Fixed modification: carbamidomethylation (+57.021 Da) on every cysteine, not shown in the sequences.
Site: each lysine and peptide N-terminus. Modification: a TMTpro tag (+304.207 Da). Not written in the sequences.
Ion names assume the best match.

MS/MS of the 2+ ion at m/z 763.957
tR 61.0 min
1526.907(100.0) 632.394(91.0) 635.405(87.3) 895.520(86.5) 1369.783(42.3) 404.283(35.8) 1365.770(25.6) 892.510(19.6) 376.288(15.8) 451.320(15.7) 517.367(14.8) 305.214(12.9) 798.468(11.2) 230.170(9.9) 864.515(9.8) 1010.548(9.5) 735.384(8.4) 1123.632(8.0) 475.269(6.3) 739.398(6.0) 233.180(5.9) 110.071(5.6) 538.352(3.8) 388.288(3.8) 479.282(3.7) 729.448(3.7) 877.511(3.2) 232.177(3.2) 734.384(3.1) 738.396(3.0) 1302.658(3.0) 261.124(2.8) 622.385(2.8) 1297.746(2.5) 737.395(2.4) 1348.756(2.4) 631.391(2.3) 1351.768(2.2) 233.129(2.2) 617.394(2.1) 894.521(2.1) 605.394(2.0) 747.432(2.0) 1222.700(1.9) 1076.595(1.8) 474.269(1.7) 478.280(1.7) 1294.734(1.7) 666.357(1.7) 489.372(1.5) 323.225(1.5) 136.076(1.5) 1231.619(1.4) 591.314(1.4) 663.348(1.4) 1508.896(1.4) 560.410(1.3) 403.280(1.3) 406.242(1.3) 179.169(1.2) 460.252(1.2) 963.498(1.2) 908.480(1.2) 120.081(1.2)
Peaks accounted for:
451.320 → y1+ +K
538.352 → y2+ +S
635.405 → y3+ +P
798.468 → y4+ +Y
895.520 → y5+ +P
1010.548 → y6+ +D
1123.632 → y7+ +L
404.283 → b1+ +V
517.367 → b2+ +L
632.394 → b3+ +D
729.448 → b4+ +P
892.510 → b5+ +Y
1076.595 → b7+ +PS
617.394 → y3-H2O+
877.511 → y5-H2O+
376.288 → a1+
489.372 → a2+
864.515 → a5+
1526.907 → parent+
233.129 → internal PY-CO
261.124 → internal PY
136.076 → Imm-Y
305.214 → tag ion
Proposed sequence: VLDPYPSK
Estimated confidence: almost certain, 99%
Modifications: only the fixed ones
Calculated mass: 1525.9001 Da

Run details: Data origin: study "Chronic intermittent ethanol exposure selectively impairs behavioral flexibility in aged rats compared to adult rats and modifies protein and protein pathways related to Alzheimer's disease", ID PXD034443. Sample source (organism): Rattus norvegicus. Digestion enzyme: trypsin. The mass spectrometer was Q Exactive HF.